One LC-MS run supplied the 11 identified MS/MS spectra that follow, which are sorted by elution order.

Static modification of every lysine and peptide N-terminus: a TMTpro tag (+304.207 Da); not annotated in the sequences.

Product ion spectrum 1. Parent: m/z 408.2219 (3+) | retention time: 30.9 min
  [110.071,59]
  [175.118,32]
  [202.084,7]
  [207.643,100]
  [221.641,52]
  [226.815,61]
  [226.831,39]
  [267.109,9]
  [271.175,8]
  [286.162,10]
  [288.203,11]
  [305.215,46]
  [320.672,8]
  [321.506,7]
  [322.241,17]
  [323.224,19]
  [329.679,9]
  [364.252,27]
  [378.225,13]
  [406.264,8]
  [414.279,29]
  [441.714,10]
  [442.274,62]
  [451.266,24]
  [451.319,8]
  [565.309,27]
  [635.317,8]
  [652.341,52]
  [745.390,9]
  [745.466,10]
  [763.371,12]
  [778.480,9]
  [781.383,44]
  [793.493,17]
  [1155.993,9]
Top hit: HESNYLR, 99%
Calculated mass: 1221.6427 Da
Backbone bonds with an ion: 6 of 6
Fragment assignments:
imm. H: 110.071
y1: 175.118
int SN: 202.084
b1^2: 221.641
y2-NH3: 271.175
b2^2: 286.162
y2: 288.203
tag ion: 305.215
b3-H2O^2: 320.672
b3^2: 329.679
a1: 414.279
b1: 442.274
y3: 451.266
y4: 565.309
y5-NH3: 635.317
y5: 652.341
y6-H2O: 763.371
y6: 781.383

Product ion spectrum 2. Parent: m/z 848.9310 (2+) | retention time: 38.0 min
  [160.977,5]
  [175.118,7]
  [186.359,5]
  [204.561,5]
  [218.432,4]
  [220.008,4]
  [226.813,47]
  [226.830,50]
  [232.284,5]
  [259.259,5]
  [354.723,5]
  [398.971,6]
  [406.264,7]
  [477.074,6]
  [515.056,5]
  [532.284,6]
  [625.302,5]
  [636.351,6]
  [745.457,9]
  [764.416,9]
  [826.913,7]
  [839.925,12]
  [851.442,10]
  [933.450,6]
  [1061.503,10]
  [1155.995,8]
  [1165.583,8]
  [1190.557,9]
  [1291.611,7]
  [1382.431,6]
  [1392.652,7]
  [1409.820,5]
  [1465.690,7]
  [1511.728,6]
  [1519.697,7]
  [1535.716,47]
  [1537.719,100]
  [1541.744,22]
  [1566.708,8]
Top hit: TTEQSWQQQTR, 99%
Calculated mass: 1695.8501 Da
Backbone bonds with an ion: 7 of 10
Fragment assignments:
y1: 175.118
b1: 406.264
y4: 532.284
b3: 636.351
b4: 764.416
prec-H2O^2: 839.925
b5: 851.442
y7: 933.450
y8: 1061.503
b7: 1165.583
y9: 1190.557
y10: 1291.611

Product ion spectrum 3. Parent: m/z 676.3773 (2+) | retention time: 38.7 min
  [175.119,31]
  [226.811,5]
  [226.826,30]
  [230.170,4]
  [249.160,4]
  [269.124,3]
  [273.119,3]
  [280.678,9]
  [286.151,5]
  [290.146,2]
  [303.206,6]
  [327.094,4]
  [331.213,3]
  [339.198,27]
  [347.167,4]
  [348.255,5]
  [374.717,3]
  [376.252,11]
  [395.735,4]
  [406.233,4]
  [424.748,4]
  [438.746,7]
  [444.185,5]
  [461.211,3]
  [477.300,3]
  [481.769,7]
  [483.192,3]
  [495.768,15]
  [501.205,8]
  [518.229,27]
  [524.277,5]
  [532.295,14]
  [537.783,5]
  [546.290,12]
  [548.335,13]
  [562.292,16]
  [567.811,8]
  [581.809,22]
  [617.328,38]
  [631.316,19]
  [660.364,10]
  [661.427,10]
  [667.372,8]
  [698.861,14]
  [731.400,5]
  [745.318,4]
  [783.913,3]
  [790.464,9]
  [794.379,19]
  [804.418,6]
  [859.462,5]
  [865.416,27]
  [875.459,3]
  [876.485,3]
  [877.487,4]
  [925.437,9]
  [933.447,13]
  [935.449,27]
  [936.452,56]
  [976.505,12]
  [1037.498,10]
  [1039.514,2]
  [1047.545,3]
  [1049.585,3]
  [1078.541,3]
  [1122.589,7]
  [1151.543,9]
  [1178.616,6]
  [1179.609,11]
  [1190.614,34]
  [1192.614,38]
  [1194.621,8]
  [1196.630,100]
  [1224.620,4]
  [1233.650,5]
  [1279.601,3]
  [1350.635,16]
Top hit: ATAIESTAQR, 99%
Calculated mass: 1350.7428 Da
Backbone bonds with an ion: 8 of 9
Fragment assignments:
y1: 175.119
y2-NH3: 286.151
a1: 348.255
b1: 376.252
b2: 477.300
b3: 548.335
y5: 562.292
b4: 661.427
prec-H2O^2: 667.372
b5: 790.464
y7: 804.418
y8: 875.459
b6: 877.487
y9: 976.505
b8: 1049.585
Probably co-isolated: RTDAQNTAAYIGNGDR/3 at m/z 676.34, with y2 290.146, y3 347.167, y4 461.211, y5 518.229, y6 631.316, y7 794.379, y8 865.416, b5 876.485, y9 936.452, y10 1037.498, y11 1151.543, b9 1233.650, y12 1279.601, y13 1350.635

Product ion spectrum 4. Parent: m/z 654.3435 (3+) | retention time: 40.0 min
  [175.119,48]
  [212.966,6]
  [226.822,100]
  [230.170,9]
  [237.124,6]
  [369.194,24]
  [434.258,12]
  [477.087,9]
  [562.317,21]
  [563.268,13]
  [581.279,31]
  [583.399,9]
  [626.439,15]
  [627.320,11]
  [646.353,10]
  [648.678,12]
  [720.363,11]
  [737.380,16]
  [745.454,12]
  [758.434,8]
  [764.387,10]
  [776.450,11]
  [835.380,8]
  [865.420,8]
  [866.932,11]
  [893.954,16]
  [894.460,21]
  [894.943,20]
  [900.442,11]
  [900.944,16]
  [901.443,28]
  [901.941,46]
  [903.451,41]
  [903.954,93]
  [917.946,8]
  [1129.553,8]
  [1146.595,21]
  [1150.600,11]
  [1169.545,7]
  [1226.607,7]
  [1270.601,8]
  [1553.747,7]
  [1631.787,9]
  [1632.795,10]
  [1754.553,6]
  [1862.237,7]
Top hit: EQITYVADRPGHDR, 90%
Calculated mass: 1960.0087 Da
Backbone bonds with an ion: 6 of 13
Fragment assignments:
y1: 175.119
y6^2: 369.194
b1: 434.258
b2: 562.317
y5-H2O: 563.268
y5: 581.279
y6: 737.380
b4-H2O: 758.434
y13^2: 764.387
b4: 776.450
y7-NH3: 835.380
b13^2: 893.954
b13^2 isotope: 894.460

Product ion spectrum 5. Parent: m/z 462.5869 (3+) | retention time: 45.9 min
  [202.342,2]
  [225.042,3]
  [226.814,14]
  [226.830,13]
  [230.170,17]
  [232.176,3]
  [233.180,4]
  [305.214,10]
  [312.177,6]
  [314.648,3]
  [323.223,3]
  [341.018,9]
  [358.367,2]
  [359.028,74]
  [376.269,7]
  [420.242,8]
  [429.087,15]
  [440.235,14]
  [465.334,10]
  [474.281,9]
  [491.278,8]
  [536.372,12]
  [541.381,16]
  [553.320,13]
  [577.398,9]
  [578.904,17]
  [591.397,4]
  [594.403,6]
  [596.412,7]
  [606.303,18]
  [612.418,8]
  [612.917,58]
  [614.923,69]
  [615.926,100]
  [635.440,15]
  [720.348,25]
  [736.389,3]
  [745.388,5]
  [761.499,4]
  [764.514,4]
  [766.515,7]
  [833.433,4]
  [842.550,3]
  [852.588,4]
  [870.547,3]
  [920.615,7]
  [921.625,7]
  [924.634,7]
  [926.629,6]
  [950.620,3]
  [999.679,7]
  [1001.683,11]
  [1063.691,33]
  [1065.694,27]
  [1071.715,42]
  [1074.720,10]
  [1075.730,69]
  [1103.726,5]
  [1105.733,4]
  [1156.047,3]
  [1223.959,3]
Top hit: DADNLLQHR, 90%
Calculated mass: 1384.7384 Da
Backbone bonds with an ion: 7 of 8
Fragment assignments:
tag ion: 305.214
y2: 312.177
b1: 420.242
y3: 440.235
b2: 491.278
y4: 553.320
b3: 606.303
b4: 720.348
b5: 833.433

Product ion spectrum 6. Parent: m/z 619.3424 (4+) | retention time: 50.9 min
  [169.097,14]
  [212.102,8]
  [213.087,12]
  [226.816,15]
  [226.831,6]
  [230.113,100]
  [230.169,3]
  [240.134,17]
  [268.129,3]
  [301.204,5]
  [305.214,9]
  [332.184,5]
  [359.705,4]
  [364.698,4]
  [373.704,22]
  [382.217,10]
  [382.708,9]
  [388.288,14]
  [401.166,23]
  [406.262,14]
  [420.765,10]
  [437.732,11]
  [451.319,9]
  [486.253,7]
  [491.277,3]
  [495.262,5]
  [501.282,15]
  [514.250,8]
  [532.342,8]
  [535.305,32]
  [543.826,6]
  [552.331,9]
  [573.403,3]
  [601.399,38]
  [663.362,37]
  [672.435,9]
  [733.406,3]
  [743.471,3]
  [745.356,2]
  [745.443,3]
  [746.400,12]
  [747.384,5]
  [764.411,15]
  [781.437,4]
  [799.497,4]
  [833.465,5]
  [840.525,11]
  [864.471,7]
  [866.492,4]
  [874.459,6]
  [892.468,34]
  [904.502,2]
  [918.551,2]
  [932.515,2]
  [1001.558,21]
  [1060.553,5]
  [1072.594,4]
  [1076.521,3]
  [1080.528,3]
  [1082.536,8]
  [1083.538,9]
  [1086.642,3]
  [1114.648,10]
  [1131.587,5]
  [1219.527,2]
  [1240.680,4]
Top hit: TEQTQPAAPAKPTSDIPN, 99%
Calculated mass: 2473.3310 Da
Backbone bonds with an ion: 9 of 17
Fragment assignments:
y2-H2O: 212.102
y2-NH3: 213.087
y2: 230.113
int PAA: 240.134
tag ion: 305.214
int PTSD: 401.166
b1: 406.262
int PTSDI: 514.250
b2: 535.305
int PAK: 601.399
b3: 663.362
int APAK: 672.435
b4-H2O: 746.400
b4-NH3: 747.384
b4: 764.411
int PAKPT: 799.497
int PAAPAK: 840.525
a5: 864.471
b11^2: 866.492
b5-H2O: 874.459
b5: 892.468
b7: 1060.553
b8: 1131.587

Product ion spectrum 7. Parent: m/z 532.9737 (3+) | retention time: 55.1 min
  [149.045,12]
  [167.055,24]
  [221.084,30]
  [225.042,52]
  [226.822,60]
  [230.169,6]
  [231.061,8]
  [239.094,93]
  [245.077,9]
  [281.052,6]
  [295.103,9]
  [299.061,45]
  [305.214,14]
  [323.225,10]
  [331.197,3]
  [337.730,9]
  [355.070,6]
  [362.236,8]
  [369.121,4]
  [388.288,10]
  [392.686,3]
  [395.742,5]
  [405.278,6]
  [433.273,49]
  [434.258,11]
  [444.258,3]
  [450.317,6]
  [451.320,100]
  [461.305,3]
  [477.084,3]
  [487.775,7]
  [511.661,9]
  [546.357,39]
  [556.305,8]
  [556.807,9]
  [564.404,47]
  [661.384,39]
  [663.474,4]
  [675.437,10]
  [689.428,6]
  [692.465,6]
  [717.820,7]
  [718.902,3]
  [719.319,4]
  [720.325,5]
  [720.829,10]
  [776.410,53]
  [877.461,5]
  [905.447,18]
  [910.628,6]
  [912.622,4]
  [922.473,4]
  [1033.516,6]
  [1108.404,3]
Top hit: GALDDEQLK, 99%
Calculated mass: 1595.9016 Da
Backbone bonds with an ion: 8 of 8
Fragment assignments:
int DD: 231.061
int DE: 245.077
tag ion: 305.214
b1: 362.236
a2: 405.278
b2: 433.273
y1: 451.320
b3: 546.357
y2: 564.404
b4: 661.384
y3-NH3: 675.437
y3: 692.465
b5: 776.410
a6: 877.461
b6: 905.447
b7: 1033.516

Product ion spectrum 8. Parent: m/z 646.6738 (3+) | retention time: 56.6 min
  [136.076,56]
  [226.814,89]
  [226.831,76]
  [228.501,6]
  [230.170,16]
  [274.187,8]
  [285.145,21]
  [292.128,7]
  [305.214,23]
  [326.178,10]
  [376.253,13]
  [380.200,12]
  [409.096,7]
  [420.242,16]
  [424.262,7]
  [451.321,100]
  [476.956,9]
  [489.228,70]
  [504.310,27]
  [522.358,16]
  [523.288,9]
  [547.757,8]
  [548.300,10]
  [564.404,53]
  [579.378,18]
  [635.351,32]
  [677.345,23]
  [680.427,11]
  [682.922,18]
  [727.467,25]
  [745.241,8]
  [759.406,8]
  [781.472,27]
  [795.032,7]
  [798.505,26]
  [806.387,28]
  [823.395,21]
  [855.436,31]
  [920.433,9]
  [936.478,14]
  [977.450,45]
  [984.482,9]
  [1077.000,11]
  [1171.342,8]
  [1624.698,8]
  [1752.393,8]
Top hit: DQEENGYAYIK, 99%
Calculated mass: 1937.0028 Da
Backbone bonds with an ion: 10 of 10
Fragment assignments:
imm. Y: 136.076
int GYA: 292.128
tag ion: 305.214
b1: 420.242
y1: 451.321
b2: 548.300
y2: 564.404
b3: 677.345
y3: 727.467
y4-NH3: 781.472
y4: 798.505
b4: 806.387
b5: 920.433
b6: 977.450

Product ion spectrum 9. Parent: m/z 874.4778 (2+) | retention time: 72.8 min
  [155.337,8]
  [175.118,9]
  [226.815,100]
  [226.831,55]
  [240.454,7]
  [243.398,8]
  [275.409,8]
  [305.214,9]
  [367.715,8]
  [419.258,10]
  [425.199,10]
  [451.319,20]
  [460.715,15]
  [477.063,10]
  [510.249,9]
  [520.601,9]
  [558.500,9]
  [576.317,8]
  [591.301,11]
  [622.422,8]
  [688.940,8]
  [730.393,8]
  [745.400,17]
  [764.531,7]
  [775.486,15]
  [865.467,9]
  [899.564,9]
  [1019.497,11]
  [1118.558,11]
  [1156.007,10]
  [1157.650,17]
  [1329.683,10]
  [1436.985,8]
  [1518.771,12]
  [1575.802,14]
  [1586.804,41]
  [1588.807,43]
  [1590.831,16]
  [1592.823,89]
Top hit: NGDEEAVVLGAITR, 90%
Calculated mass: 1746.9437 Da
Backbone bonds with an ion: 6 of 13
Fragment assignments:
y1: 175.118
tag ion: 305.214
b1: 419.258
b3: 591.301
prec-H2O^2: 865.467
y9: 899.564
b7: 1019.497
b8: 1118.558
y11: 1157.650
y13: 1329.683

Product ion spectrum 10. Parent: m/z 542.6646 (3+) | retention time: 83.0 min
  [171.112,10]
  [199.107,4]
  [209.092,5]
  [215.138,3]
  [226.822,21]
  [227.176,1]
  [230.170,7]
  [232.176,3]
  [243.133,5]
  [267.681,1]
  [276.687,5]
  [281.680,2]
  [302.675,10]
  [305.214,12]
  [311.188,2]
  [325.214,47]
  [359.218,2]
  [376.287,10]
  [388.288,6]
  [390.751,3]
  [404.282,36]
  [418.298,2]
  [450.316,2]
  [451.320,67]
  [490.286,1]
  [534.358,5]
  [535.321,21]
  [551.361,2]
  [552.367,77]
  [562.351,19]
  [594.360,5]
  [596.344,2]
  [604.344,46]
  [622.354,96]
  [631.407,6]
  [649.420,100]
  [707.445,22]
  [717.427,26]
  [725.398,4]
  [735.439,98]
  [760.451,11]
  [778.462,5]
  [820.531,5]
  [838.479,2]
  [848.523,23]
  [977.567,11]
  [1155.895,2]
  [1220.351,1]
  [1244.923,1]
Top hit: VMSLLEPTK, 99%
Calculated mass: 1624.9719 Da
Backbone bonds with an ion: 8 of 8
Fragment assignments:
int PT-CO: 171.112
int PT: 199.107
int LE-CO: 215.138
int LL: 227.176
int LE: 243.133
y2-H2O^2: 267.681
y2^2: 276.687
tag ion: 305.214
y3^2: 325.214
a1: 376.287
b1: 404.282
y1: 451.320
y2-H2O: 534.358
b2: 535.321
y2: 552.367
a3: 594.360
b3-H2O: 604.344
b3: 622.354
y3-H2O: 631.407
y3: 649.420
a4: 707.445
b4-H2O: 717.427
b4: 735.439
y4-H2O: 760.451
y4: 778.462
a5: 820.531
b5: 848.523
b6: 977.567

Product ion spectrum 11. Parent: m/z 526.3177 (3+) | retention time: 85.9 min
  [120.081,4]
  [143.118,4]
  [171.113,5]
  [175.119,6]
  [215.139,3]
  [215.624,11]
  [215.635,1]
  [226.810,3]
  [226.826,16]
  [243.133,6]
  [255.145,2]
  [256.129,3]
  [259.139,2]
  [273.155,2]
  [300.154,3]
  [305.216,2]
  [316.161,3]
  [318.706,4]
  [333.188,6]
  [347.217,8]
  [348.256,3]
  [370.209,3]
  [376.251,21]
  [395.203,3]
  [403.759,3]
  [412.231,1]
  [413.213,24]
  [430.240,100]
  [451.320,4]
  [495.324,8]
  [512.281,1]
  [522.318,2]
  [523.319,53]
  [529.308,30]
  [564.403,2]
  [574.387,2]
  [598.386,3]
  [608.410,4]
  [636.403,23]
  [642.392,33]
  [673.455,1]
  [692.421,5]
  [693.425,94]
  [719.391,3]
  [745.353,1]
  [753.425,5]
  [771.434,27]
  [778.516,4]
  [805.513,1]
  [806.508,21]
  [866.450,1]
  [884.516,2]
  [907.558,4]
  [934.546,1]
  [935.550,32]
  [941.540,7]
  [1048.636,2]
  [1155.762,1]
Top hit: AFIGLELVPGTR, 99%
Calculated mass: 1575.9309 Da
Backbone bonds with an ion: 10 of 11
Fragment assignments:
imm. F: 120.081
int IG-CO: 143.118
int IG: 171.113
y1: 175.119
int LE-CO: 215.139
y4^2: 215.624
int LE: 243.133
int PGT: 256.129
y2-NH3: 259.139
int GLE: 300.154
tag ion: 305.216
y3-NH3: 316.161
y3: 333.188
a1: 348.256
b1: 376.251
y4-H2O: 412.231
y4-NH3: 413.213
y4: 430.240
a2: 495.324
y5-NH3: 512.281
b2: 523.319
y5: 529.308
a3: 608.410
b3: 636.403
y6: 642.392
b4: 693.425
y7-H2O: 753.425
y7: 771.434
a5: 778.516
b5: 806.508
y8: 884.516
a6: 907.558
b6: 935.550
y9: 941.540
b7: 1048.636

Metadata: Protease: trypsin. Recorded on Orbitrap Fusion Lumos.